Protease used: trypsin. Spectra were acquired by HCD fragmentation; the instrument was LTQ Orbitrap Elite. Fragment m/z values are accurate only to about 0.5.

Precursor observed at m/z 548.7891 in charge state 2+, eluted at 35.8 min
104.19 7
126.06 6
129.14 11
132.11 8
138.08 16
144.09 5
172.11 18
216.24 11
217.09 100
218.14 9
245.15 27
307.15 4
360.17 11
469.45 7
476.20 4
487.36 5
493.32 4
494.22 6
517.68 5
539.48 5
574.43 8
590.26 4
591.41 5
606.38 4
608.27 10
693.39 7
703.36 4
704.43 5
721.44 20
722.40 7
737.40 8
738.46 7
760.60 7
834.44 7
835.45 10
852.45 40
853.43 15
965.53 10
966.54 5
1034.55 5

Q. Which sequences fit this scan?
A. MIDYSKNIL, probability 99%

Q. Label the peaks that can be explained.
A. 132.11 = y1; 487.36 = y4; 574.43 = y5; 737.40 = y6; 852.45 = y7; 360.17 = b3; 721.44 = b6-NH3; 217.09 = a2; 245.15 = b2 or y2; 835.45 = y7-NH3 or b7-NH3; 965.53 = y8 or b8; 722.40 = b6-NH3 M+1; 853.43 = y7 M+1